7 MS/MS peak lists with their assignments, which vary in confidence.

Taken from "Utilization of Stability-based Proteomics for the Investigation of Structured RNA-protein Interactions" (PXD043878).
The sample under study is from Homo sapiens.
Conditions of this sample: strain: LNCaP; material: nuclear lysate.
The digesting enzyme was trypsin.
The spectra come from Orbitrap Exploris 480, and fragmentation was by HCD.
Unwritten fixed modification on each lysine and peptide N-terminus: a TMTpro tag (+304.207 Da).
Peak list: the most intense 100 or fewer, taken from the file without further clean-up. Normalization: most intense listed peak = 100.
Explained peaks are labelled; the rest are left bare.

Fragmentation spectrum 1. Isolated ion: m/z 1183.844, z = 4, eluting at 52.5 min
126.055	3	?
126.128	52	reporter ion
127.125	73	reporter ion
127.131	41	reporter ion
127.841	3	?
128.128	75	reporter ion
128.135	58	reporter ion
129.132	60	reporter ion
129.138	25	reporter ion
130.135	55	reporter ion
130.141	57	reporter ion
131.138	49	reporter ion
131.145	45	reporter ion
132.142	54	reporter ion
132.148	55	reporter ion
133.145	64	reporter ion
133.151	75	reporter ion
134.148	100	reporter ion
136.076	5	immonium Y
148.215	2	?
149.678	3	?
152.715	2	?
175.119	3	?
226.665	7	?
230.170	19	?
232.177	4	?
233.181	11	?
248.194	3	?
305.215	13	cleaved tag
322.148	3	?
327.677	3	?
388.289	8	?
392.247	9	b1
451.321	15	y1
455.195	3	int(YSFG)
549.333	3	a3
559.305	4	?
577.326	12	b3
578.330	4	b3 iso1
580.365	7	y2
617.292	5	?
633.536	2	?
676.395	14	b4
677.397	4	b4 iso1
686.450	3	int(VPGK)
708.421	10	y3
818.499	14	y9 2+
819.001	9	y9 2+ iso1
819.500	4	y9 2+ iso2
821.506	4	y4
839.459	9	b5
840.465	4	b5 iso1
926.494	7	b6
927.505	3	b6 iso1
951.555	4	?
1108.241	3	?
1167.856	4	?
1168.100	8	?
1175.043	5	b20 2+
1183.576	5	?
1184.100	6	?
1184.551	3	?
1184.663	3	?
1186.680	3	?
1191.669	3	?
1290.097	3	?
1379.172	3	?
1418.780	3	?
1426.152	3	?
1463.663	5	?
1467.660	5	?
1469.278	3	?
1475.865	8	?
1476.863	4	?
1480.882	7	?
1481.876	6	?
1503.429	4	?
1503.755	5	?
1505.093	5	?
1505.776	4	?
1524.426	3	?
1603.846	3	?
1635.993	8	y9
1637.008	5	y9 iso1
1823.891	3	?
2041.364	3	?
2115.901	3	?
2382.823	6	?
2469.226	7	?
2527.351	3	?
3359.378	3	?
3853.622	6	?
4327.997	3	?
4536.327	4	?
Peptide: SGQVYSFGCNDEGALGRDTSVEGSEM[Oxidation]VPGKVELQEK isolated at M+1
Confidence: 70%
Other contenders: SGQVYSFGCN[Deamidated]DEGALGRDTSVEGSEM[Oxidation]VPGKVELQEK (15%)
Species: Homo sapiens

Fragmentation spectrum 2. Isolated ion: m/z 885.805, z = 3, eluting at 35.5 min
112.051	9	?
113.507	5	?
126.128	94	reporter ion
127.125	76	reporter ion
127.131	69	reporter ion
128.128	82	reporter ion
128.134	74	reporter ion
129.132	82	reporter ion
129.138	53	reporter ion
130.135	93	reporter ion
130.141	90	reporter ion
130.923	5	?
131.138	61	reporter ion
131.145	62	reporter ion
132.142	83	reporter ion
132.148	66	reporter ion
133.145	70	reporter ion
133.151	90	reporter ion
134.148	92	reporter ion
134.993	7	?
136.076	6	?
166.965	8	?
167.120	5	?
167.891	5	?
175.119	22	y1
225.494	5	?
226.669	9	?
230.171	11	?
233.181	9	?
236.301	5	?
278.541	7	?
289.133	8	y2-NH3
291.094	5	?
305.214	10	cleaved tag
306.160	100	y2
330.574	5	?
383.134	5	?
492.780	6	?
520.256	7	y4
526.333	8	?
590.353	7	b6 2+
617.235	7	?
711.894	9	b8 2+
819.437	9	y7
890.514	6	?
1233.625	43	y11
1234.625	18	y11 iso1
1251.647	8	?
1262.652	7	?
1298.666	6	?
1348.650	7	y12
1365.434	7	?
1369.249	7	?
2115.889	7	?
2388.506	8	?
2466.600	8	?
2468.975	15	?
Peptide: KAGGQEQN[Deamidated]GTQQSIVVDMR
Confidence: 90%
Species: Homo sapiens
Order taken from the database: K1-E6, G9-Q12, S13-V15, V16-D17

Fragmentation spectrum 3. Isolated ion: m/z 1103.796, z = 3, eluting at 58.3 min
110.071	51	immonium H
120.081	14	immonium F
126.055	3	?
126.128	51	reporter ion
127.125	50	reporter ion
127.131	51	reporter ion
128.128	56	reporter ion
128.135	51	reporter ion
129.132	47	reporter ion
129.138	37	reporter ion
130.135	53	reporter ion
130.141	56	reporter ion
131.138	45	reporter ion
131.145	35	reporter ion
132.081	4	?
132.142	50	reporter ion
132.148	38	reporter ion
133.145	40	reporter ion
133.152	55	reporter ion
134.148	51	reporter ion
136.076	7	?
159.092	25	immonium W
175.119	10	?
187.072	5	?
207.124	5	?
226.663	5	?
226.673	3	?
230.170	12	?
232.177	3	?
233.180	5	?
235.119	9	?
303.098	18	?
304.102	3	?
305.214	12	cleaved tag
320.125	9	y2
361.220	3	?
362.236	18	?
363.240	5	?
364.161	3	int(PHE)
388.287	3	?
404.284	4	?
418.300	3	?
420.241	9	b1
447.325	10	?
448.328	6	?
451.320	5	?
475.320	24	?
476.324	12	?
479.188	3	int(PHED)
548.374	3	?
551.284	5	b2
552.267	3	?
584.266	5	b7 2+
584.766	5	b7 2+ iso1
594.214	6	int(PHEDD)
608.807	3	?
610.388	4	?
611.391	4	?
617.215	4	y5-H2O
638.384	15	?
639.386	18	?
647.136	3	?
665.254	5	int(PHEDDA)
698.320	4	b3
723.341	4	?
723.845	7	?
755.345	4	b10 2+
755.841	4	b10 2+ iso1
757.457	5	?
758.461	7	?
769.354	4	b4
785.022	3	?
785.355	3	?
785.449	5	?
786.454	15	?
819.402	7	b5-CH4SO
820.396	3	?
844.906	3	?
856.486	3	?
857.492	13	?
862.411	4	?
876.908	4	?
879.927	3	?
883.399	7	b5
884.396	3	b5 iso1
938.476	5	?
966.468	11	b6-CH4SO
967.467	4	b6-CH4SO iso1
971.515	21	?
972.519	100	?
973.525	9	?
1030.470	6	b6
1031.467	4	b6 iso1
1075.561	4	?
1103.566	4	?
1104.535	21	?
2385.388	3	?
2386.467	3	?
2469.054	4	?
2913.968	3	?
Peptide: DMM[Oxidation]ANFHLNDLEAPHEDDAEGEGEWD isolated at M+2
Confidence: 85%
Species: Homo sapiens
Order taken from the database: L8-D10, L11-E24, W25-D26

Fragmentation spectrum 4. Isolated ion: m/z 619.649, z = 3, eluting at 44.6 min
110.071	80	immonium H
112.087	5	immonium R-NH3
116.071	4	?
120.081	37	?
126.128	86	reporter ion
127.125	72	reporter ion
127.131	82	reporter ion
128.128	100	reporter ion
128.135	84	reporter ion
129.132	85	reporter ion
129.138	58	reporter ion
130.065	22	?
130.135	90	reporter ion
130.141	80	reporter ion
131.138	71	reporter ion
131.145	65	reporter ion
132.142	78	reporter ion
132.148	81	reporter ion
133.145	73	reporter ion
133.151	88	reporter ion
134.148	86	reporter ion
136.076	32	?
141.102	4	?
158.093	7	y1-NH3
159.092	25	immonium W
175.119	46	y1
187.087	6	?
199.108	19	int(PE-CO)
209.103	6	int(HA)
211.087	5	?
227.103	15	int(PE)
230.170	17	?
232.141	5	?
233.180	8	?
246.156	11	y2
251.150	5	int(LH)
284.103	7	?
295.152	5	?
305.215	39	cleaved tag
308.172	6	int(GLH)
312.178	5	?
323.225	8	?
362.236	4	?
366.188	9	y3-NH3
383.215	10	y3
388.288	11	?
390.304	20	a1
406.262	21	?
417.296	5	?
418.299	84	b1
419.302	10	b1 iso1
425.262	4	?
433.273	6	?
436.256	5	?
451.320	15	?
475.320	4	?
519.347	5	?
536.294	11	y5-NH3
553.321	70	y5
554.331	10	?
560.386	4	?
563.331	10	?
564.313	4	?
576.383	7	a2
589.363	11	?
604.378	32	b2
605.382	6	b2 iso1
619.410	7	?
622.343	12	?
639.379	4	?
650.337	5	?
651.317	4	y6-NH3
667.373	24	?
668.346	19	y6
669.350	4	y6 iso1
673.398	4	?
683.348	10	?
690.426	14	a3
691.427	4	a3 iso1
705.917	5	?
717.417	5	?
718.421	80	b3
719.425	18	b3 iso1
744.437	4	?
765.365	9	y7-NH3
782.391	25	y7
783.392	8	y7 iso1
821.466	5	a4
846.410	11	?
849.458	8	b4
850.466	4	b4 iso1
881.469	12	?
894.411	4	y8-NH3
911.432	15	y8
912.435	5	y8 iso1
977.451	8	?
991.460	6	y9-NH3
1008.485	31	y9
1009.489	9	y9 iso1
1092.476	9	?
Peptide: LWNMPENN[Deamidated]GLHAR
Confidence: 99%
Species: Homo sapiens
Order taken from the database: G9-L10

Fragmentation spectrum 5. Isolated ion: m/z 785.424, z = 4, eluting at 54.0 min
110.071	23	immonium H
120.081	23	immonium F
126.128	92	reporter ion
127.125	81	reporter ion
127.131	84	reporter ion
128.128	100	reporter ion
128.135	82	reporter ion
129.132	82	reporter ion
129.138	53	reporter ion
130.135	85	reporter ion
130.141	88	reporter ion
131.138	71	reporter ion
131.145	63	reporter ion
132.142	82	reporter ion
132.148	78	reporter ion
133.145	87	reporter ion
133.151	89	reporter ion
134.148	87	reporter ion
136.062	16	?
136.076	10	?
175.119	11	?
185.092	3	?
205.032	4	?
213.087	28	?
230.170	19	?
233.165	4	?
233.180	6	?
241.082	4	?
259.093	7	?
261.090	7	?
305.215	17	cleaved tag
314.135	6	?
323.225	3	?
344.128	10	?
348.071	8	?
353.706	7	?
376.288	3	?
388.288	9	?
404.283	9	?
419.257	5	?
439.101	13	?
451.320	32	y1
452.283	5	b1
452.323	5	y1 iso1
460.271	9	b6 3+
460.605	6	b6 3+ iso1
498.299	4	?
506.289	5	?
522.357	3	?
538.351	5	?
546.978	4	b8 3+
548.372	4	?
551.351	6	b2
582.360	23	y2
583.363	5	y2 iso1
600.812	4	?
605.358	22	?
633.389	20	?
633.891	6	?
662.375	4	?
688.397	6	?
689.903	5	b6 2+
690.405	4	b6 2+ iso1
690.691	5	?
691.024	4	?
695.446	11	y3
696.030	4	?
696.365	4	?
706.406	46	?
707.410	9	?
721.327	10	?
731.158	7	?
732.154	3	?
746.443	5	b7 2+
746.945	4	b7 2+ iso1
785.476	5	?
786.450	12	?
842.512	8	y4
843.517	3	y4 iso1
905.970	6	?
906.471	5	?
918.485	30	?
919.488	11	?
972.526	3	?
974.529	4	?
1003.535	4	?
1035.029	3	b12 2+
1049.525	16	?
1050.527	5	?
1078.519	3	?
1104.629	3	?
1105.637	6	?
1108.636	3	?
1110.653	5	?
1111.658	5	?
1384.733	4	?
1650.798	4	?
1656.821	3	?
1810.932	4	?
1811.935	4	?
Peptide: FVHEKEIM[Oxidation]AEDDQVFLMK isolated at M+1
Confidence: 95%
Other contenders: FVHEKEIM[Oxidation]AEDDQ[Deamidated]VFLMK (5%)
Species: Homo sapiens
Order taken from the database: H3-E6, A9-D12, Q13-V14

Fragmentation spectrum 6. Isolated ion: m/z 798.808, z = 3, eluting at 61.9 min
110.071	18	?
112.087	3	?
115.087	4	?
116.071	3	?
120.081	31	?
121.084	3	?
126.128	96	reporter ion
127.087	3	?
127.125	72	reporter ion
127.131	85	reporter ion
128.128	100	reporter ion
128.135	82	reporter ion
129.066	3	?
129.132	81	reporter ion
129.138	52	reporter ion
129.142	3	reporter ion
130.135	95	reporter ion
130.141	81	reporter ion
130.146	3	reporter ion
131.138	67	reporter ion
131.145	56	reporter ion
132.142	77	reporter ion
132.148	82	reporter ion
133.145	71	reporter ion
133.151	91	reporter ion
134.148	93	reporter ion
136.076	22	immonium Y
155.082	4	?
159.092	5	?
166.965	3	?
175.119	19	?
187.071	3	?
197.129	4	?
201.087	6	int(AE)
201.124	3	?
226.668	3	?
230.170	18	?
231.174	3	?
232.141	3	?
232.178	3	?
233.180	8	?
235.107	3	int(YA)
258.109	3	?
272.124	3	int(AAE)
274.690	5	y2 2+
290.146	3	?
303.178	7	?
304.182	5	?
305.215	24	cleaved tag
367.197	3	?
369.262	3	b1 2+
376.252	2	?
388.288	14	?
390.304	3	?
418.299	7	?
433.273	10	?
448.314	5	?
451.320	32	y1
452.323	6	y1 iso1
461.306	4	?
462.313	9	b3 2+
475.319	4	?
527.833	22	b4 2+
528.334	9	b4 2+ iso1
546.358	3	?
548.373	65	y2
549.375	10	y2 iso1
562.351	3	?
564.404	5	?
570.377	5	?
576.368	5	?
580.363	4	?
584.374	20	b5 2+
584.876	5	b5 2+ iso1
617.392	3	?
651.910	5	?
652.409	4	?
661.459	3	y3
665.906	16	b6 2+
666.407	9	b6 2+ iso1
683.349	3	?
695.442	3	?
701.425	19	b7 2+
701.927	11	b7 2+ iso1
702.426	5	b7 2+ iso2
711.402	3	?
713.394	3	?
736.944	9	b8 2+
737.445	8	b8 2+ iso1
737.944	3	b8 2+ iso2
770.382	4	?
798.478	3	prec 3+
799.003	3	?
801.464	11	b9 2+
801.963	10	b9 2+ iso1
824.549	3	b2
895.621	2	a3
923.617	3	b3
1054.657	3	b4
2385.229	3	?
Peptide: KSVMLYAAEMIPK isolated at M+1
Confidence: 99%
Species: Homo sapiens
Order taken from the database: none

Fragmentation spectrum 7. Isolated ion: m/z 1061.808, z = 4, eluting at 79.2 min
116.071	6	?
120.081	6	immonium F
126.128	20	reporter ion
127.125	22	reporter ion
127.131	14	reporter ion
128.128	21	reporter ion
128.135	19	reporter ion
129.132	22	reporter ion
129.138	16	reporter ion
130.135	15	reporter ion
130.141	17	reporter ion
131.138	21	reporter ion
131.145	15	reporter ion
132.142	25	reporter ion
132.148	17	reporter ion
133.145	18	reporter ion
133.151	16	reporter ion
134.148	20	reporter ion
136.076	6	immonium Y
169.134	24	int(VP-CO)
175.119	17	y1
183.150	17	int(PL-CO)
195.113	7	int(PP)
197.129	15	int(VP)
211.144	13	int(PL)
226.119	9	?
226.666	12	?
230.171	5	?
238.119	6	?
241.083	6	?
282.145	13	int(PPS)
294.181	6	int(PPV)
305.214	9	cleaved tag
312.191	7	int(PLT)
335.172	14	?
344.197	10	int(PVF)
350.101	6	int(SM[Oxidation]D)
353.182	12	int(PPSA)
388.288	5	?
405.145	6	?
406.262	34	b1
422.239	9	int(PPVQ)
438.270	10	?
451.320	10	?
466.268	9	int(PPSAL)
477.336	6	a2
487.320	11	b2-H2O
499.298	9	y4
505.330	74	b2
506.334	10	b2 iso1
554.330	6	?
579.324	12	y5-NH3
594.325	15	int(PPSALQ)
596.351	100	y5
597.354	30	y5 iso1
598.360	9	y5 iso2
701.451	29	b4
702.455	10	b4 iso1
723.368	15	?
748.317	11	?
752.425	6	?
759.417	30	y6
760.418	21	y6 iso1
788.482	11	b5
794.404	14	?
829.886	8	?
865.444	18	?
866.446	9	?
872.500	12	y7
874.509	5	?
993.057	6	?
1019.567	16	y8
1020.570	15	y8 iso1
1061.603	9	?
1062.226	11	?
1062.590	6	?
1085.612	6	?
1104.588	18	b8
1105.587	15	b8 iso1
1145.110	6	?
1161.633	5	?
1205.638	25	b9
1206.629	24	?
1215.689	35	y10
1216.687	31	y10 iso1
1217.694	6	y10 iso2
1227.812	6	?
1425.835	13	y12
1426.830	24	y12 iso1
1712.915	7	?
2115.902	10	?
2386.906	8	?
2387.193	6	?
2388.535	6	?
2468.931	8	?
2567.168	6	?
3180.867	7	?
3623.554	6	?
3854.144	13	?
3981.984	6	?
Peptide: TVPVSSNDTPPSALQEAAPLTSSM[Oxidation]DPLPVFLYPPVQR isolated at M+2
Confidence: 85%
Species: Homo sapiens
Order taken from the database: P3-V4, S6-D8, P10-D25, P26-L27, P28-V29, P34-Q36